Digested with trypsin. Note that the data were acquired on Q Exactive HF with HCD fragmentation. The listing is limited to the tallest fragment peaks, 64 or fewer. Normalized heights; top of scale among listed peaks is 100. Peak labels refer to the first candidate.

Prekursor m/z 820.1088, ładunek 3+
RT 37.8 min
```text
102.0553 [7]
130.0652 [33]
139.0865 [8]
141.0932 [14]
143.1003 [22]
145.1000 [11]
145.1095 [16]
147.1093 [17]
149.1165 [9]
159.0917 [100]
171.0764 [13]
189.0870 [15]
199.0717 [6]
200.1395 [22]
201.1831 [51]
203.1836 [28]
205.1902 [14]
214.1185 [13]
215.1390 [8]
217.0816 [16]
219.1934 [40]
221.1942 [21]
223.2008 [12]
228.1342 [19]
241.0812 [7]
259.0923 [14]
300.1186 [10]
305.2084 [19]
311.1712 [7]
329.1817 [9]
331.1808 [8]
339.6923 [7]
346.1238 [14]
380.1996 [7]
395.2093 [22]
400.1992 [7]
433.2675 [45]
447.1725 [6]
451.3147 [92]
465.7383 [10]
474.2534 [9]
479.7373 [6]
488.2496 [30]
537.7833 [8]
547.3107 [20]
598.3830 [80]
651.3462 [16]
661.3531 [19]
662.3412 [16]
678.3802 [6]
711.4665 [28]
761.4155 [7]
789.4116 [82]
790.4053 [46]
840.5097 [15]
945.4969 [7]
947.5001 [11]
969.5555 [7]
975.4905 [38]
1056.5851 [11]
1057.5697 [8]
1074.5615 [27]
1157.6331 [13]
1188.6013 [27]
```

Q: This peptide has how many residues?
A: It contains 15 residues.

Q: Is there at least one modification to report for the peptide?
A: Yes. Present: an iTRAQ 8-plex tag on the N-terminus and an iTRAQ 8-plex tag on K15.

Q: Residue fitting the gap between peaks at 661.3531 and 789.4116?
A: The separation is 128.0585, consistent with glutamine (Q) at residue mass 128.0586.

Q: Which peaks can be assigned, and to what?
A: 102.0553 [imm E]; 159.0917 [imm W]; 171.0764 [internal TS-H2O]; 189.0870 [internal TS]; 199.0717 [internal SE-H2O]; 200.1395 [internal NI-CO]; 214.1185 [internal VN]; 215.1390 [internal IT]; 217.0816 [internal SE]; 228.1342 [internal NI]; 241.0812 [internal EE-H2O]; 259.0923 [internal EE]; 305.2084 [cleaved tag]; 311.1712 [internal NIT-H2O]; 329.1817 [internal NIT]; 346.1238 [internal SEE]; 400.1992 [internal WVN]; 433.2675 [b1]; 447.1725 [internal TSEE]; 451.3147 [y1]; 547.3107 [b2]; 598.3830 [y2]; 661.3531 [b3]; 711.4665 [y3]; 761.4155 [a4]; 789.4116 [b4]; 840.5097 [y4]; 947.5001 [y13-H2O²⁺]; 969.5555 [y5]; 975.4905 [b5]; 1056.5851 [y6]; 1074.5615 [b6]; 1157.6331 [y7]; 1188.6013 [b7]

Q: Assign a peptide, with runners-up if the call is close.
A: (+304.21)-QNNQWVNITSEELFK(+304.21) (99%)

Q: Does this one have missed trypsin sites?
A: No, none.

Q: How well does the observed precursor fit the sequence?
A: Compared with the calculated m/z (820.1111), the error amounts to -2.8 ppm.